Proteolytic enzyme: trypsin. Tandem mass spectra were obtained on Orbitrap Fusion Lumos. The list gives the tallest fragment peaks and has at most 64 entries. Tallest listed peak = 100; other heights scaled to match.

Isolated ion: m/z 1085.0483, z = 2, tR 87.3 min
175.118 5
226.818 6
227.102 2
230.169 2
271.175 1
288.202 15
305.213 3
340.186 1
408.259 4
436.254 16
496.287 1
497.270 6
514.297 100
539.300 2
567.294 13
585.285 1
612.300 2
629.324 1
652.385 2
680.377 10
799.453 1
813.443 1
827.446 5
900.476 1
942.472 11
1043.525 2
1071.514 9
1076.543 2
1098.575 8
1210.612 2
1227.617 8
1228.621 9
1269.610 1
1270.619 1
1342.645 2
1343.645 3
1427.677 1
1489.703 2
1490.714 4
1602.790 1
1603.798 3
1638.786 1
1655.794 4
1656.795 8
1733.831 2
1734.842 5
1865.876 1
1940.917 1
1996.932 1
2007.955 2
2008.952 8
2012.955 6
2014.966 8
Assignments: 175.118 y1 | 288.202 y2 | 514.297 y4 | 629.324 y5 | 813.443 y7 | 900.476 y8 | 1098.575 y10 | 1227.617 y11 | 1342.645 y12 | 1489.703 y13 | 1602.790 y14 | 1733.831 y15 | 436.254 b1 | 567.294 b2 | 680.377 b3 | 827.446 b4 | 942.472 b5 | 1071.514 b6 | 1269.610 b8 | 1427.677 b10 | 1655.794 b12 | 271.175 y2-NH3 | 496.287 y4-H2O | 497.270 y4-NH3 | 612.300 y5-NH3 | 1734.842 b13-H2O | 408.259 a1 | 539.300 a2 | 652.385 a3 | 799.453 a4 | 1043.525 a6 | 227.102 int(EP) | 340.186 int(PEL) | 585.285 int(PTSALD) | 305.213 whole tag | 1228.621 y11 M+1 | 1270.619 b8 M+1 | 1343.645 y12 M+1
Proposed sequence: (+304.21)-MMLFDEPTSALDPELR
How sure: 0.99
Lower-ranked matches: none close
Calculated monoisotopic mass: 2168.0818 Da
Mass error: +0.1 ppm
Bond coverage: 13 of 15
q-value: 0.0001
Residues the ladder does not order: P7-T8, P13-E14